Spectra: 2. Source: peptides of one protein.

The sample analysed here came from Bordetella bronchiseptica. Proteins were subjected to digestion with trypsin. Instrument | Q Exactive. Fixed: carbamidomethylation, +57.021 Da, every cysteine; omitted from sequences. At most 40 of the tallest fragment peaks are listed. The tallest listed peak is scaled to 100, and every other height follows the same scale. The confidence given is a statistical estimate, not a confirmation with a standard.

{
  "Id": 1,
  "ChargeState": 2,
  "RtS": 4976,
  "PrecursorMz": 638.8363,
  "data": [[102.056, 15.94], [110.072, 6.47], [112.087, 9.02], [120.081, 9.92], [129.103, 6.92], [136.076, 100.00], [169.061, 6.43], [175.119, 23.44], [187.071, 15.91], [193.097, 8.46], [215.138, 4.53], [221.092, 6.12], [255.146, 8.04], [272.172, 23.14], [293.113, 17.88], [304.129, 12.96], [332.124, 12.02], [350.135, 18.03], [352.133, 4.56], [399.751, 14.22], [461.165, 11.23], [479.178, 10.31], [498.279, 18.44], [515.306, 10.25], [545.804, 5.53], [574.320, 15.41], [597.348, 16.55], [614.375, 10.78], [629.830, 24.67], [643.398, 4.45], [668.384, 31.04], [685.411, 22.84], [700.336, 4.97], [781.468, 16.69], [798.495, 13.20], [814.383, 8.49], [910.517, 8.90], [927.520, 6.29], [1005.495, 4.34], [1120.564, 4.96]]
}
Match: EGYELAVSRPR, secure, 99%
Annotation:
a1 102.056
imm. R-NH3 112.087
imm. Y 136.076
b2-H2O 169.061
y1 175.119
b2 187.071
int. GY-CO 193.097
int. GY 221.092
y2-NH3 255.146
y2 272.172
int. YE 293.113
b3-H2O 332.124
b3 350.135
y7++ 399.751
b4-H2O 461.165
b4 479.178
y4-NH3 498.279
y4 515.306
y9++ 545.804
y10++ 574.320
y5-NH3 597.348
y5 614.375
parent-H2O++ 629.830
y6-NH3 668.384
y6 685.411
y7-NH3 781.468
y7 798.495
y8-NH3 910.517
b9 1005.495

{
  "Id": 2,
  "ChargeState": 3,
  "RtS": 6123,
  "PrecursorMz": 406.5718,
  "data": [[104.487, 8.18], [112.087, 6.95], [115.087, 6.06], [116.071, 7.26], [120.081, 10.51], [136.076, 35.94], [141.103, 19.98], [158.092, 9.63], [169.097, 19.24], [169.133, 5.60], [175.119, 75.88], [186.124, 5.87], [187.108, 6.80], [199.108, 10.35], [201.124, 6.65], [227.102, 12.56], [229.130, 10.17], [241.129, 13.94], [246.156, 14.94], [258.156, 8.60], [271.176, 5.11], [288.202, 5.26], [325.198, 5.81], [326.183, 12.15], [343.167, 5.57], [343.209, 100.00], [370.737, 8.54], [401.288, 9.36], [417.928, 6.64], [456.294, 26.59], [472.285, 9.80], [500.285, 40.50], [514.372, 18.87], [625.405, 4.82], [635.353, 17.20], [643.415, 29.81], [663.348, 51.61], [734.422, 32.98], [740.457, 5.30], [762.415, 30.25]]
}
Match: TRLEYVIPAR, secure, 99%
Annotation:
imm. R-NH3 112.087
imm. Y 136.076
int. PA-CO 141.103
y1-NH3 158.092
int. PA 169.097
y1 175.119
b3++ 186.124
y2-NH3 229.130
b2-NH3 241.129
y2 246.156
b2 258.156
y3-H2O 325.198
y3-NH3 326.183
y3 343.209
y4 456.294
b4 500.285
a5 635.353
b5 663.348
a6 734.422
b6 762.415

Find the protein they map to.
Large ribosomal subunit assembly factor BipA (typA, A0ABR4RCL0).

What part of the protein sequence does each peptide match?
EGYELAVSRPR (377-387), TRLEYVIPAR (438-447).

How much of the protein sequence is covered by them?
A total of 21 of 606 residues (3%).